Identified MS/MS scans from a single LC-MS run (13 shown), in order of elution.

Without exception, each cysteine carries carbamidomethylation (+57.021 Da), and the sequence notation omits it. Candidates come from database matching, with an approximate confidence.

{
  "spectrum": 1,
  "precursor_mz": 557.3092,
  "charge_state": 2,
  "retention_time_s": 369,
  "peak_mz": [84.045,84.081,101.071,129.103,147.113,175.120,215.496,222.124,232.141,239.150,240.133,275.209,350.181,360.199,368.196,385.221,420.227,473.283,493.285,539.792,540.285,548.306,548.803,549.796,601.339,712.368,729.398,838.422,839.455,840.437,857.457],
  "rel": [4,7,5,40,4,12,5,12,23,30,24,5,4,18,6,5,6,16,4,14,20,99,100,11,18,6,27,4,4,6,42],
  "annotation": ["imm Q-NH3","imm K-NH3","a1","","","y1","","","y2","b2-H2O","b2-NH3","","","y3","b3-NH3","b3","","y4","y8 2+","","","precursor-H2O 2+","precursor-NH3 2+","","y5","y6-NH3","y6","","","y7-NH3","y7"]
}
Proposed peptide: QKQQQLQGR (prob. 99%)
Mods: none
Calculated monoisotopic mass: 1112.6051 Da
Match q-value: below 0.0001

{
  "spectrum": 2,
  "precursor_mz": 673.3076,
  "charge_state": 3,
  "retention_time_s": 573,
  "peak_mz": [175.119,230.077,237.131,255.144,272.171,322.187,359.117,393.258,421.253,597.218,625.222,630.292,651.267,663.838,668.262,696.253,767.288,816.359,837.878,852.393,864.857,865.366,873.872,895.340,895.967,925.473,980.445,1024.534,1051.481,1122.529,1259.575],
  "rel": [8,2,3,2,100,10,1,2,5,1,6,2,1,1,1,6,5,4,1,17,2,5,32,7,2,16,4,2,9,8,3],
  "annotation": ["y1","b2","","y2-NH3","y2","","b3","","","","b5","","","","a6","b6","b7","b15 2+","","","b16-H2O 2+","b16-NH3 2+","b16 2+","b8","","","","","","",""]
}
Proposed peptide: DNEEHAAQPSTGTHRDPR (prob. 99%)
Mods: none
Calculated monoisotopic mass: 2016.8998 Da
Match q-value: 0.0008
Apparently also in the isolation window: LAHVPATHEDKK [z=2] - b3 (322.187); b4 (421.253); y8 (925.473); y9 (1024.534)

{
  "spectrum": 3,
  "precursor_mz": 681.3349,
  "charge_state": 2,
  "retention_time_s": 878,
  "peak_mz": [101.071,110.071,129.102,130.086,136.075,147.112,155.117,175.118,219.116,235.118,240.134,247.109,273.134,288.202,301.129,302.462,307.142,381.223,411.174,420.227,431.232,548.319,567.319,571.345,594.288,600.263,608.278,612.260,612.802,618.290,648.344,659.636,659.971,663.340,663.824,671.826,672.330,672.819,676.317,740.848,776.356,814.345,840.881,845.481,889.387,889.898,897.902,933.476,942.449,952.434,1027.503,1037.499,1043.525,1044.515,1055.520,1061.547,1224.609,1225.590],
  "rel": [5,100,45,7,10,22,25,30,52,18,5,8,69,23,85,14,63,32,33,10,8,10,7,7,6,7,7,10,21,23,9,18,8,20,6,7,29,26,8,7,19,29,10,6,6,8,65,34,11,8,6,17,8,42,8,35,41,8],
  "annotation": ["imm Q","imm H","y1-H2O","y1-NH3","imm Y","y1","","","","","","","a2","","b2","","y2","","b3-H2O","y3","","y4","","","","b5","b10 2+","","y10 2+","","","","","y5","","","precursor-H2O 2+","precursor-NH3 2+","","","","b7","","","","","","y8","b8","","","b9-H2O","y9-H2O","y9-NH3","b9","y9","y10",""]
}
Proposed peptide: HYQGNVDKLCK (prob. 99%)
Mods: only the fixed ones
Calculated monoisotopic mass: 1360.6558 Da
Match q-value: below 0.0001

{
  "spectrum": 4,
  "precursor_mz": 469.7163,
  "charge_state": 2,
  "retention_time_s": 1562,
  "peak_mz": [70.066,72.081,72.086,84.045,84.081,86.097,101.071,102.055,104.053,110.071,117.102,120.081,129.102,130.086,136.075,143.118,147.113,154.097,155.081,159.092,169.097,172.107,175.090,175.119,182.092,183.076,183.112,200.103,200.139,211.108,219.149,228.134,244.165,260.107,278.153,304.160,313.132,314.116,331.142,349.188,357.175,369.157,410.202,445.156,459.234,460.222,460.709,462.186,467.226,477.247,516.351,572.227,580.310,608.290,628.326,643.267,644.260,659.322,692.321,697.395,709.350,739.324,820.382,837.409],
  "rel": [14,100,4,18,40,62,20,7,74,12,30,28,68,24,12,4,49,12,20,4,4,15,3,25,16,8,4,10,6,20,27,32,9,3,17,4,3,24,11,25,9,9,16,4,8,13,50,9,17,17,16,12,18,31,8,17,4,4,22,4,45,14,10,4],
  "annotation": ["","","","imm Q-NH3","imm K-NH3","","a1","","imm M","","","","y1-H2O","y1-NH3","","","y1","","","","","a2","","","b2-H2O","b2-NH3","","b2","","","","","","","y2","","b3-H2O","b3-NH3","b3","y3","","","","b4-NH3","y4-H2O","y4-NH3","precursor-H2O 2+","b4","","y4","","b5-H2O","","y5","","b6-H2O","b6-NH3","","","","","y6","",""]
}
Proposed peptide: QAMMQAMK (prob. 99%)
Mods: none
Calculated monoisotopic mass: 937.4184 Da
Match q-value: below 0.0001

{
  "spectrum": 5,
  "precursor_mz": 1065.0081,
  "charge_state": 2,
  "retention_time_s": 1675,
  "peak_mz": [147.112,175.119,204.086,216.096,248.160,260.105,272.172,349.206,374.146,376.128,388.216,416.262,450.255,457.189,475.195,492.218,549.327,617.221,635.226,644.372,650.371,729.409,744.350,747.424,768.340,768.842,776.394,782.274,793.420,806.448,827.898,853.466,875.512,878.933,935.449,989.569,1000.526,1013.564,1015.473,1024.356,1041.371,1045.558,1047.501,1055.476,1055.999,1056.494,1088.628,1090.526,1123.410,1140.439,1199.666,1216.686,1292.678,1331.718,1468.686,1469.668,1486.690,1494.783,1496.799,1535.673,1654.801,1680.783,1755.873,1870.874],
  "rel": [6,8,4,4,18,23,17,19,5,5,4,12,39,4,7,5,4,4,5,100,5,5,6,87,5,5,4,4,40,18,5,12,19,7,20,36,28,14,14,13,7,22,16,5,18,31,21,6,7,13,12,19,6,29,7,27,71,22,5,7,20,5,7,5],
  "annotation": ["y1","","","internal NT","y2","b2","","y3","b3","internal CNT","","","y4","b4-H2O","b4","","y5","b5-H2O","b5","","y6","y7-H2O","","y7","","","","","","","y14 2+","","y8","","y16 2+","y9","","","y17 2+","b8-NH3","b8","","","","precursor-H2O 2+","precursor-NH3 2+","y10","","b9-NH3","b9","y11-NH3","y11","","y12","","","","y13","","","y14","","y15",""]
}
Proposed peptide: VCNTCYDQVNKPTVTTTK (prob. 99%)
Mods: only the fixed ones
Calculated monoisotopic mass: 2127.9929 Da
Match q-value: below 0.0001

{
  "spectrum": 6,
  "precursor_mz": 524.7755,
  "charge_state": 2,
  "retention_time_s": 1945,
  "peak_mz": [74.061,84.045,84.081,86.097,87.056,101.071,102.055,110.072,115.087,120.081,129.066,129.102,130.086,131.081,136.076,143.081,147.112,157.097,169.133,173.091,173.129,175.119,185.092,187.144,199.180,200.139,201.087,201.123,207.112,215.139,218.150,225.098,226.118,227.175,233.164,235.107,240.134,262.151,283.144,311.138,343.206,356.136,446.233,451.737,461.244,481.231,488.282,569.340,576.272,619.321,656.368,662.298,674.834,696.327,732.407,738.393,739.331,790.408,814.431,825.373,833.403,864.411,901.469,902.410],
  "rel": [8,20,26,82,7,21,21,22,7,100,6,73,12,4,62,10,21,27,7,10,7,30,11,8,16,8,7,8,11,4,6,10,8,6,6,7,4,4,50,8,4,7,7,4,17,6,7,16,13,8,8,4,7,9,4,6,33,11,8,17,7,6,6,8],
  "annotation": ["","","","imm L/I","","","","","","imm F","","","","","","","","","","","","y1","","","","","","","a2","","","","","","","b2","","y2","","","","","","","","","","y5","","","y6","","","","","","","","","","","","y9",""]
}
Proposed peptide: FSSASPPLSR (prob. 99%)
Mods: none
Calculated monoisotopic mass: 1047.5349 Da
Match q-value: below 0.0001

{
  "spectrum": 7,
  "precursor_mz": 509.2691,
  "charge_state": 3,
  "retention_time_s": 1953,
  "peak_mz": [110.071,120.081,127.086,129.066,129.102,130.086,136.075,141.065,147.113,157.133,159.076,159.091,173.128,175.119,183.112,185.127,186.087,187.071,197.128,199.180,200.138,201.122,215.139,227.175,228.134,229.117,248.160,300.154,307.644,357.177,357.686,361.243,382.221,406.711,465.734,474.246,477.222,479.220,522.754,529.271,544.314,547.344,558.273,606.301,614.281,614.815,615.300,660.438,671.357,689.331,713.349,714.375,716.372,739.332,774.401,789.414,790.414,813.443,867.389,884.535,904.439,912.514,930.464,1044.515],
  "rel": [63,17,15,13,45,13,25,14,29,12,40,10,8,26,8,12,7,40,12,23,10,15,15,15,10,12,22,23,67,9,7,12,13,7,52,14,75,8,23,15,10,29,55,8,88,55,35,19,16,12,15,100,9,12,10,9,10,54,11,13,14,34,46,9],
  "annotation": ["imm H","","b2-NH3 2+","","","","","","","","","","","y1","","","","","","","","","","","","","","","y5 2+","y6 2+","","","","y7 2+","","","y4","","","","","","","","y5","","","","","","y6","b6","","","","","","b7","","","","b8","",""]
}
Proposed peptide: LRSELDVVHGNMR (prob. 90%)
Mods: none
Calculated monoisotopic mass: 1524.7831 Da
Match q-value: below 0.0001
Apparently also in the isolation window: AGEAHTTAQLSVITK [z=3] - b2 (129.066); y1 (147.113); y2 (248.160); y3 (361.243); y5 (547.344); b8 (739.332); b9 (867.389)

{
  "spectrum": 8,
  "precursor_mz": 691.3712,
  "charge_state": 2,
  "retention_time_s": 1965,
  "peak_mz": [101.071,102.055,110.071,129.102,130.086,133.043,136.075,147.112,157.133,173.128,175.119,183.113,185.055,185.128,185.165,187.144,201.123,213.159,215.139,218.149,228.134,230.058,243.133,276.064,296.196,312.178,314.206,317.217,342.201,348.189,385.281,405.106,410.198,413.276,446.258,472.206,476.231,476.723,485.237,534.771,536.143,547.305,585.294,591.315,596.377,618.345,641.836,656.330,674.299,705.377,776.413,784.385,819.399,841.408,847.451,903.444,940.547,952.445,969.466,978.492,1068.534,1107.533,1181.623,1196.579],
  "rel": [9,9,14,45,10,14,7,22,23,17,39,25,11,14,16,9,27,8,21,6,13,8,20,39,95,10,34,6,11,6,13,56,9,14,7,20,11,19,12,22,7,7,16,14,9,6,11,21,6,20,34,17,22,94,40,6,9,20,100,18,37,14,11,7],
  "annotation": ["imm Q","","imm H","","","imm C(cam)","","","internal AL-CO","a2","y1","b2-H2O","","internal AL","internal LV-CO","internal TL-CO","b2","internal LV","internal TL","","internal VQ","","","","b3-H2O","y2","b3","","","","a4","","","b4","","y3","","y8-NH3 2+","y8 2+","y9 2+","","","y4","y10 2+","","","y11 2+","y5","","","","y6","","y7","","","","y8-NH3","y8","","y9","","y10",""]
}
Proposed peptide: VTLVQGQALCHR (prob. 99%)
Mods: only the fixed ones
Calculated monoisotopic mass: 1380.7296 Da
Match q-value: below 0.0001

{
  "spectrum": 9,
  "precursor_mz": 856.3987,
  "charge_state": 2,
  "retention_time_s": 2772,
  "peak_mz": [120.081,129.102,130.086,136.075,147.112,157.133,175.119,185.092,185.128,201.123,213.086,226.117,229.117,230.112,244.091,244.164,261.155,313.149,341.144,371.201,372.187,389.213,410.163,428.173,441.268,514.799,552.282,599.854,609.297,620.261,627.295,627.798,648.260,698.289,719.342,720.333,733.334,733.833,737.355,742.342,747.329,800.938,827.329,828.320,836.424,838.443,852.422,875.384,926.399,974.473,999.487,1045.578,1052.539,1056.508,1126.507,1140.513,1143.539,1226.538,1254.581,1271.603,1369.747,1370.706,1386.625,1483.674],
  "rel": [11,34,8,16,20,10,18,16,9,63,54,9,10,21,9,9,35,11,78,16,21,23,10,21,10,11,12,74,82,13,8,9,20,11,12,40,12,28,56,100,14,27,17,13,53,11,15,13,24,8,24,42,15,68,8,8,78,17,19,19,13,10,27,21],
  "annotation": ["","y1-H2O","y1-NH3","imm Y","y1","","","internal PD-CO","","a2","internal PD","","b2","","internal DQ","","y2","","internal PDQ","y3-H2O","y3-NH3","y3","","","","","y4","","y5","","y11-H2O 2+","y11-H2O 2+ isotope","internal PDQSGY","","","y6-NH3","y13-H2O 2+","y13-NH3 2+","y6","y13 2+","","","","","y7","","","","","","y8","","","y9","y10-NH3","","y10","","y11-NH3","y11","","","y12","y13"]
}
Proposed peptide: DLPDQSGYVQGYQNK (prob. 99%)
Mods: none
Calculated monoisotopic mass: 1710.7849 Da
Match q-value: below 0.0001

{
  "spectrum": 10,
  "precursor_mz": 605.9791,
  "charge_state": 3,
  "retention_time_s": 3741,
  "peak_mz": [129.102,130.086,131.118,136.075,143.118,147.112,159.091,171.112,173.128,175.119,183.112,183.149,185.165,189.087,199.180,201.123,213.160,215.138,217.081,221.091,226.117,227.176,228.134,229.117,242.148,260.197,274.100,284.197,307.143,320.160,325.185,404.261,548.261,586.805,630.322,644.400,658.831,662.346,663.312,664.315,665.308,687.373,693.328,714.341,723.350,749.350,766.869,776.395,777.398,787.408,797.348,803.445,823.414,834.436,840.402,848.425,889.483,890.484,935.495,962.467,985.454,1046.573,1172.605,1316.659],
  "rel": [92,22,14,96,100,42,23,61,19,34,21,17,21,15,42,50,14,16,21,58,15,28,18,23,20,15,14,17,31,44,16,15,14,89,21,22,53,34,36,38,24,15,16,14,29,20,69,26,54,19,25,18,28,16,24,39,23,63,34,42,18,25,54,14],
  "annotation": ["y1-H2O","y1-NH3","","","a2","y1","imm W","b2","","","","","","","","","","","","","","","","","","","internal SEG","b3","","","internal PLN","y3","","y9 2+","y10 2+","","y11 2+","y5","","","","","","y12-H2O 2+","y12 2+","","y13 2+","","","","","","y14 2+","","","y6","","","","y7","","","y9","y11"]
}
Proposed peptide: GLLSEGSPLNWEETRK (prob. 99%)
Mods: none
Calculated monoisotopic mass: 1814.9163 Da
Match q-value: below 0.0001
Apparently also in the isolation window: YGVLINIECK [z=2] - b2 (221.091); y2 (307.143); b3 (320.160); y5 (663.312); y6 (776.395); y7 (889.483)

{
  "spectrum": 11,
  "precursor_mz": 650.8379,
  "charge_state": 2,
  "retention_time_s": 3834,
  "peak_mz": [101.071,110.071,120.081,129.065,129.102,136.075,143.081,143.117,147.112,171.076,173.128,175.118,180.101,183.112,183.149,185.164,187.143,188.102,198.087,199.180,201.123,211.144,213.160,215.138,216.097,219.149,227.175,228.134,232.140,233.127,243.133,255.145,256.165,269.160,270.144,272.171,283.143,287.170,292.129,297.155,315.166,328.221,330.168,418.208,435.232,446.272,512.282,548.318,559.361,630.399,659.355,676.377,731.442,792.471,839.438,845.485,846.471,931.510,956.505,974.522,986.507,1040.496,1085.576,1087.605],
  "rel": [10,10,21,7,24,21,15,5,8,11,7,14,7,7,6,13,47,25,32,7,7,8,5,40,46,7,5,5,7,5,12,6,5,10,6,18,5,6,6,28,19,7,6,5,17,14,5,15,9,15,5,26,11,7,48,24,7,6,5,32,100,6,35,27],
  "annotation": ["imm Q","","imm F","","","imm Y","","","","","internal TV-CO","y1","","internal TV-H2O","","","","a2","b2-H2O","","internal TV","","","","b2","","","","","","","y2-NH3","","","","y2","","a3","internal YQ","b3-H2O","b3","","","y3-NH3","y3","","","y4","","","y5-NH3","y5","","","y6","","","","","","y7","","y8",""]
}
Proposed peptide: NTVFYQIYPR (prob. 99%)
Mods: none
Calculated monoisotopic mass: 1299.6612 Da
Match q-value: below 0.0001

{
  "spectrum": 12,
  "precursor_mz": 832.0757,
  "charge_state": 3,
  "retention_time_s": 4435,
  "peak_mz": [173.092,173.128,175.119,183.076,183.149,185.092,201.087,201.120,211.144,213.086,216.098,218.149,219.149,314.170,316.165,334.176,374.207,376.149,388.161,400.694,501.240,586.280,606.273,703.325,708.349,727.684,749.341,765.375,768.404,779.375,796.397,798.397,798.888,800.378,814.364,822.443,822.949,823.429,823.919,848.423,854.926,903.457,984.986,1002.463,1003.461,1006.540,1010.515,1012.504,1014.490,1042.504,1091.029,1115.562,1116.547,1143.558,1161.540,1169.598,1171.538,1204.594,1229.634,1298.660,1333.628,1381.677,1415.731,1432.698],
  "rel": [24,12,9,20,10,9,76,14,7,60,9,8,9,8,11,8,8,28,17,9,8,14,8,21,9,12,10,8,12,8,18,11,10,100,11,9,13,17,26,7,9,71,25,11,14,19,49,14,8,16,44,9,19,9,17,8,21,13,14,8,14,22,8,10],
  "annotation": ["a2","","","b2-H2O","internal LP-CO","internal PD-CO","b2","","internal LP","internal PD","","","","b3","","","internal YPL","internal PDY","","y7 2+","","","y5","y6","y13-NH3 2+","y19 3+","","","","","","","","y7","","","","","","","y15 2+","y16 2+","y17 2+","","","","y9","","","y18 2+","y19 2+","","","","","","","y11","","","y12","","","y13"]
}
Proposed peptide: EALPDYPLYVEGHPLPPPCAMK (prob. 99%)
Mods: only the fixed ones
Calculated monoisotopic mass: 2493.2072 Da
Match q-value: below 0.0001

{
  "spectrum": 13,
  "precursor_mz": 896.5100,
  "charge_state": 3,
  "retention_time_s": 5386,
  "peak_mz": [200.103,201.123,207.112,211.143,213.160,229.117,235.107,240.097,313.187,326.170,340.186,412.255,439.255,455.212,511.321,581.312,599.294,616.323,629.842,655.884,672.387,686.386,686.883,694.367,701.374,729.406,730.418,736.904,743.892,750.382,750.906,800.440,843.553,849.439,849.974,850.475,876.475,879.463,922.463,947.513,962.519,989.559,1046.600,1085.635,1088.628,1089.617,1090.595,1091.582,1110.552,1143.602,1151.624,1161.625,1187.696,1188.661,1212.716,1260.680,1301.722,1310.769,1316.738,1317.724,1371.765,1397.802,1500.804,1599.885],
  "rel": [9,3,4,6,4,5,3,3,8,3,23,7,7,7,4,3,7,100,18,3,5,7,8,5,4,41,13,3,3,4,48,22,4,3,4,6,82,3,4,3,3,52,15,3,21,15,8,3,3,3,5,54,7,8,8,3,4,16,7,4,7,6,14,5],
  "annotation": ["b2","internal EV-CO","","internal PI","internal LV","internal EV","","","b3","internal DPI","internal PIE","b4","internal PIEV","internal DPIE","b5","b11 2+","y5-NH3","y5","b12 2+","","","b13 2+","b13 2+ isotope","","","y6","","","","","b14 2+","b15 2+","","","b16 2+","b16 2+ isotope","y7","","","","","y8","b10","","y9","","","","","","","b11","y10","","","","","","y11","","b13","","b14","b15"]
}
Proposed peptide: AQLVVIAHDVDPIEVVLFLPALCR (prob. 90%)
Mods: only the fixed ones
Calculated monoisotopic mass: 2686.4880 Da
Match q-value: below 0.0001

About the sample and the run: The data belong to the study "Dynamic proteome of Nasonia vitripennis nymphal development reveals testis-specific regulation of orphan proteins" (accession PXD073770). Organism: Nasonia vitripennis. Protein cleavage by trypsin. Instrument of acquisition: Q Exactive HF.